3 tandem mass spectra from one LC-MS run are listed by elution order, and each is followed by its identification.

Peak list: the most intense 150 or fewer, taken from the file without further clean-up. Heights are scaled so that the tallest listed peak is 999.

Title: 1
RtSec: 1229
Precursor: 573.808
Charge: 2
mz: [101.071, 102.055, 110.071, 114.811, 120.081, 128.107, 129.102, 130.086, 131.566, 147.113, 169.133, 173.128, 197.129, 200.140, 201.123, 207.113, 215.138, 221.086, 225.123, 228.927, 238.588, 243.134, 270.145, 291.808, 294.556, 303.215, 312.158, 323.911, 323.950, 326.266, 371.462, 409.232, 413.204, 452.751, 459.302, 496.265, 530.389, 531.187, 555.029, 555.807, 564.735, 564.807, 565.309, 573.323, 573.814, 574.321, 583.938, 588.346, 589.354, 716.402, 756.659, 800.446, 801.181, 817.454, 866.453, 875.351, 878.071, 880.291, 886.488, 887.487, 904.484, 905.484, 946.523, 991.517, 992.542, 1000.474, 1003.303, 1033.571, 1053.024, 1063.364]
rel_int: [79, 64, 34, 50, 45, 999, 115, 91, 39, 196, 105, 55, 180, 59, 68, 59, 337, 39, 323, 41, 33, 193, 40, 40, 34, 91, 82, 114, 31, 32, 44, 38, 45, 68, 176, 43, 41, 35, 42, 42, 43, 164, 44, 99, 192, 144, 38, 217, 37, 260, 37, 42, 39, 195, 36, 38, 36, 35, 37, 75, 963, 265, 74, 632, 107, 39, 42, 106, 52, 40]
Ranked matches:
1. [Acetyl]-LSSTQEGVRK 99%
Fragment assignments:
m/z 101.07: Q immonium
m/z 102.06: E immonium
m/z 128.11: a_1
m/z 129.10: y_1-H2O
m/z 130.09: y_1-NH3
m/z 147.11: y_1
m/z 215.14: a_2
m/z 225.12: b_2-H2O
m/z 243.13: b_2
m/z 303.22: y_2
m/z 312.16: b_3-H2O
m/z 409.23: y_7++
m/z 413.20: b_4-H2O
m/z 452.75: y_8++
m/z 459.30: y_4
m/z 496.27: y_9++
m/z 564.81: precursor-H2O++
m/z 565.31: precursor-H2O++ iso1
m/z 588.35: y_5
m/z 589.35: y_5 iso1
m/z 716.40: y_6
m/z 817.45: y_7
m/z 886.49: y_8-H2O
m/z 904.48: y_8
m/z 905.48: y_8 iso1
m/z 991.52: y_9

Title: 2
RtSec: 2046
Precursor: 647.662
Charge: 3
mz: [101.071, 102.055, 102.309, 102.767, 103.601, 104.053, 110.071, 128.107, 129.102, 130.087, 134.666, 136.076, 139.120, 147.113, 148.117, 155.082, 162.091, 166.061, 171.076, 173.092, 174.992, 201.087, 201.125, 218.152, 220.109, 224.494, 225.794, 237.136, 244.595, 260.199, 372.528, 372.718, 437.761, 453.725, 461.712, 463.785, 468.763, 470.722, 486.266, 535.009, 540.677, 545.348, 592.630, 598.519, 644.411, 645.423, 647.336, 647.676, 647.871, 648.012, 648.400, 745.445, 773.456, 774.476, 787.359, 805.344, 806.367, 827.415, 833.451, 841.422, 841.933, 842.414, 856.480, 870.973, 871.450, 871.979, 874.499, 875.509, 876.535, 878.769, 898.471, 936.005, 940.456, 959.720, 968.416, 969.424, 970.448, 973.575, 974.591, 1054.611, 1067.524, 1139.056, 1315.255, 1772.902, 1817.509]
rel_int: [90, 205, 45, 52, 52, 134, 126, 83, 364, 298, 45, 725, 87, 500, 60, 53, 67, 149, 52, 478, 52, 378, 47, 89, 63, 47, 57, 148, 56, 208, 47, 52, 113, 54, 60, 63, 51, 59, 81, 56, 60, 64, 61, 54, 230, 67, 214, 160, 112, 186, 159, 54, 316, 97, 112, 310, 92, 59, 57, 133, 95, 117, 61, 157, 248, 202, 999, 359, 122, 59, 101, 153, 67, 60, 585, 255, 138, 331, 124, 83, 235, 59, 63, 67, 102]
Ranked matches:
1. AEMERSTYVTEVRELK 99%
Fragment assignments:
m/z 102.06: E immonium
m/z 104.05: M immonium
m/z 129.10: y_1-H2O
m/z 130.09: y_1-NH3
m/z 136.08: Y immonium
m/z 147.11: y_1
m/z 148.12: y_1 iso1
m/z 173.09: a_2
m/z 201.09: b_2
m/z 201.13: int(VT)
m/z 260.20: y_2
m/z 437.76: y_7++
m/z 486.27: int(TEVR)
m/z 545.35: y_4
m/z 644.41: y_5
m/z 773.46: y_6
m/z 805.34: b_7
m/z 856.48: y_7-H2O
m/z 874.50: y_7
m/z 875.51: y_7 iso1
m/z 968.42: b_8
m/z 969.42: b_8 iso1
m/z 973.58: y_8

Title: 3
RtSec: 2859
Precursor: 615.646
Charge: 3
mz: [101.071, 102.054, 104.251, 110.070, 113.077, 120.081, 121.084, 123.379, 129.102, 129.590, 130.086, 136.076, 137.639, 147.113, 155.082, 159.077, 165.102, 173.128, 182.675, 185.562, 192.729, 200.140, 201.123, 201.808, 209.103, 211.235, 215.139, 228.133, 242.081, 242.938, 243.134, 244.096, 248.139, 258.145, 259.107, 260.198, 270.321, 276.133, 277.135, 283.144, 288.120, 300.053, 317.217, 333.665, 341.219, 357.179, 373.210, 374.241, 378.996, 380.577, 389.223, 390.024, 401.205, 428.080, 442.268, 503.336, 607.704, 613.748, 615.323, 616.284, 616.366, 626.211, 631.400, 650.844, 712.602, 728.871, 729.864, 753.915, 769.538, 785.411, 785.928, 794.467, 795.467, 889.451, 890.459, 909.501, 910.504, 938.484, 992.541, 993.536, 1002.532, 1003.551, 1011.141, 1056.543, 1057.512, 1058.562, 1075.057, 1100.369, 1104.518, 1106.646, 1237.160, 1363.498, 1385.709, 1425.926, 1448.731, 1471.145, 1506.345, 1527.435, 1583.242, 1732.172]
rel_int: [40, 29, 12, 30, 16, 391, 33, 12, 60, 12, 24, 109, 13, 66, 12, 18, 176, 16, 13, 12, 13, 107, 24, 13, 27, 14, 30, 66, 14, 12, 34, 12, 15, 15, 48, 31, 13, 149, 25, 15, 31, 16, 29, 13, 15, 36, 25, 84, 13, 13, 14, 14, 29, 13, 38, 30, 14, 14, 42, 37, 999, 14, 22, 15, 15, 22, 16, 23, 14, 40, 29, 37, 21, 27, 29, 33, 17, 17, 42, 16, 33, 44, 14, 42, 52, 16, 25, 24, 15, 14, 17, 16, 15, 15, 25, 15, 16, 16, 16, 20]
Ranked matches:
1. FQLSAEIM[Oxidation]DYQSRLK 99%
Fragment assignments:
m/z 120.08: F immonium
m/z 121.08: F immonium iso1
m/z 129.10: y_1-H2O
m/z 130.09: y_1-NH3
m/z 136.08: Y immonium
m/z 147.11: y_1
m/z 200.14: y_3-NH3++
m/z 248.14: a_2
m/z 259.11: b_2-NH3
m/z 260.20: y_2
m/z 276.13: b_2
m/z 277.14: b_2 iso1
m/z 288.12: int(SAE)
m/z 389.22: b_3
m/z 401.21: int(LSAE)
m/z 503.34: y_4
m/z 631.40: y_5
m/z 728.87: y_12++
m/z 785.41: y_13++
m/z 794.47: y_6
m/z 795.47: y_6 iso1
m/z 909.50: y_7
m/z 910.50: y_7 iso1
m/z 1056.54: y_8

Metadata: Sample from Homo sapiens. Digestion of the proteins employed trypsin. Fragmentation: HCD.